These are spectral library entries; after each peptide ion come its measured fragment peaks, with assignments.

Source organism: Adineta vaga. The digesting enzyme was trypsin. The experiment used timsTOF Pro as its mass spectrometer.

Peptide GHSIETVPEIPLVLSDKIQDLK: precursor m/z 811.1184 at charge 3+
260.197; 7.8 <y2> | 282.120; 20.3 <b3> | 340.189; 8.5 <internal PEI> | 398.226; 11.7 | 413.208; 8.3 |
460.217; 5.7 | 506.217; 7.6 | 507.234; 10.1 | 512.274; 14.3 | 524.248; 15.5 <b5> |
526.251; 5.8 | 545.296; 12.0 | 546.308; 7.8 | 579.835; 5.8 <y10++> | 581.305; 6.4 |
607.280; 11.1 <b6-H2O> | 616.365; 5.6 <y5> | 619.310; 7.9 | 625.295; 10.1 <b6> | 637.347; 7.2 <b12++> |
648.336; 6.7 | 649.393; 10.4 <internal PEIPLV> | 673.383; 5.6 | 676.327; 12.4 | 678.352; 5.7 |
684.911; 82.0 <y12++> | 686.879; 6.4 <b13++> | 690.351; 6.5 | 691.348; 6.7 | 696.371; 5.9 <a7> |
706.351; 63.4 <b7-H2O> | 724.361; 100.0 <b7> | 737.851; 12.9 | 741.955; 15.2 | 744.451; 11.1 <y6> |
745.468; 5.8 | 753.452; 6.5 | 792.448; 5.6 | 799.445; 16.6 | 801.428; 12.2 |
805.116; 17.4 <precursor-H2O+++> | 854.498; 30.6 <y15++> | 855.000; 43.2 <y15++ M+1> | 913.503; 6.7 | 929.539; 10.2 |
930.549; 14.0 | 933.446; 9.3 | 946.522; 40.5 <y8> | 950.457; 32.4 <b9> | 962.503; 7.4 |
1000.586; 6.1 | 1001.583; 15.4 | 1019.077; 10.0 <y18++> | 1020.079; 10.1 | 1045.538; 5.9 <b10-H2O> |
1059.598; 20.7 <y9> | 1063.530; 19.9 <b10> | 1075.622; 9.2 <y19++> | 1086.583; 7.7 <b20++> | 1114.656; 7.0 |
1119.638; 13.4 | 1158.680; 6.5 <y10> | 1159.674; 9.4 | 1368.814; 18.2 <y12>
Probability correct: 95%

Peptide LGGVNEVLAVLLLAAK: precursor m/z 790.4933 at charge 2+
228.131; 13.0 <b3> | 244.095; 4.1 <internal NE> | 289.186; 7.8 <y3> | 299.207; 22.3 <a4> | 327.204; 15.0 <b4> |
328.158; 5.3 | 343.162; 6.4 <internal VNE> | 396.225; 15.4 | 397.282; 7.5 <internal LAVL> | 400.183; 7.5 <internal GVNE> |
402.273; 18.4 <y4> | 410.245; 4.3 | 424.220; 17.8 <b5-NH3> | 440.176; 6.0 | 441.246; 11.5 <b5> |
456.243; 7.9 <internal NEVL> | 457.205; 11.2 | 482.372; 5.8 | 507.259; 4.0 | 510.364; 9.3 |
511.252; 9.8 | 515.356; 25.2 <y5> | 525.268; 13.1 | 527.285; 5.7 | 535.254; 6.5 |
538.259; 3.8 | 539.250; 7.7 | 542.297; 9.6 <a6> | 552.278; 10.4 <b6-H2O> | 553.260; 37.9 <b6-NH3> |
556.273; 10.4 | 570.290; 28.8 <b6> | 581.402; 3.8 | 609.388; 7.4 | 623.352; 4.2 |
623.451; 6.7 | 624.334; 12.4 | 624.443; 4.1 | 626.348; 6.8 | 628.439; 33.3 <y6> |
641.364; 20.9 <a7> | 651.350; 6.4 <b7-H2O> | 652.332; 29.3 <b7-NH3> | 652.439; 4.7 | 669.359; 22.8 <b7> |
727.508; 37.1 <y7> | 738.479; 3.7 | 739.436; 6.4 | 740.393; 9.1 | 765.411; 5.5 <b8-NH3> |
781.490; 6.2 <precursor-H2O++> | 782.441; 14.0 <b8> | 798.521; 6.6 | 798.546; 66.1 <y8> | 839.460; 3.6 |
852.520; 3.5 | 853.479; 13.5 <b9> | 911.628; 100.0 <y9> | 952.549; 9.8 <b10> | 965.605; 3.6 |
1010.695; 49.8 <y10> | 1065.633; 7.2 <b11> | 1139.742; 17.6 <y11> | 1253.780; 26.7 <y12>
Probability correct: 99%

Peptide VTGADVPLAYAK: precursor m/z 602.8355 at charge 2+
215.140; 9.8 | 299.211; 3.5 | 315.166; 4.9 | 327.131; 6.1 | 345.142; 7.5 <internal TGAD> |
348.197; 3.9 | 349.154; 3.7 | 350.218; 8.2 | 381.216; 6.4 <y3> | 411.205; 4.4 |
416.216; 10.1 <a5> | 417.247; 4.1 | 426.201; 6.0 <b5-H2O> | 432.255; 17.7 | 444.212; 17.5 <b5> |
445.243; 9.8 <internal PLAY> | 452.252; 14.2 <y4> | 453.250; 3.8 | 463.303; 7.9 | 472.725; 6.8 |
481.240; 28.7 | 488.289; 3.9 | 496.280; 6.3 | 496.790; 11.6 | 516.287; 8.7 |
537.781; 6.0 | 543.273; 4.8 <b6> | 544.244; 7.7 | 544.294; 3.9 <y11-H2O++> | 547.260; 4.8 |
547.285; 28.4 | 560.290; 3.4 | 561.300; 5.9 | 565.334; 4.1 <y5> | 571.323; 10.0 |
593.300; 22.5 | 595.811; 8.0 | 625.347; 4.2 | 633.409; 3.5 | 648.330; 10.9 |
660.365; 43.6 | 662.388; 100.0 <y6> | 663.361; 4.9 | 670.389; 13.8 | 688.336; 5.0 |
730.379; 7.7 | 741.423; 21.3 | 757.385; 4.2 | 758.374; 7.5 | 761.418; 10.1 |
761.457; 23.2 <y7> | 775.393; 84.3 | 777.392; 10.6 | 787.401; 13.1 | 854.511; 17.9 |
860.482; 6.8 | 876.486; 19.1 <y8> | 877.485; 25.3 | 947.519; 14.8 <y9> | 961.440; 3.9 |
961.474; 51.6 | 1004.542; 54.4 <y10> | 1105.592; 9.1 <y11> | 1106.596; 13.1
Probability correct: 99%